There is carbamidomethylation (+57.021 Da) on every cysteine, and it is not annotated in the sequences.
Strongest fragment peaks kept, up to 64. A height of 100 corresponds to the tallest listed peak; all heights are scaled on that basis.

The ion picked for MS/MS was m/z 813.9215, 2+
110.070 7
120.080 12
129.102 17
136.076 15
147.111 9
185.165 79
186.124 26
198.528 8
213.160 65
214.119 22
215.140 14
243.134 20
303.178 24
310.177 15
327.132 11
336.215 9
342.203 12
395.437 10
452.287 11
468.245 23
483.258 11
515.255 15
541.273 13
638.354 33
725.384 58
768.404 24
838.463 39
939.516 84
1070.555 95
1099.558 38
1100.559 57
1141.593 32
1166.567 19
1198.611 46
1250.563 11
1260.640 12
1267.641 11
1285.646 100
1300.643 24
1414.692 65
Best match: VLESGAMTLSGLGTYK (prob. 99%)
Chemical formula: C71H119N17O24S
Precursor mass error: -3.1 ppm
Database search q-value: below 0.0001
Protein: protein disulfide-isomerase (TGME49_224060, A0A125YVC1)
Species: Toxoplasma gondii
Observed mass: 1625.828 Da
Assigned peaks: 129.102 y1-18, 136.076 imm Y, 147.111 y1, 185.165 a2, 213.160 b2, 215.140 int(TL), 243.134 int(LE), 310.177 y2, 342.203 b3, 468.245 y4, 638.354 y6, 725.384 y7, 838.463 y8, 939.516 y9, 1070.555 y10, 1141.593 y11, 1198.611 y12, 1267.641 y13-18, 1285.646 y13, 1414.692 y14

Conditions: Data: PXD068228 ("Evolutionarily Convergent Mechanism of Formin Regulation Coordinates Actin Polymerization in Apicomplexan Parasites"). Sample organism: Toxoplasma gondii ME49. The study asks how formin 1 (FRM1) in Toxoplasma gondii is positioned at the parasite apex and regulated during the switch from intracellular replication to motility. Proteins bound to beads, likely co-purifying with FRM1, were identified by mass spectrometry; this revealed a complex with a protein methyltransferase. Sample conditions: strain: ME49; extract: in-gel tryptic digest. Proteins were cut into peptides with trypsin. The mass spectrometer was Orbitrap Eclipse.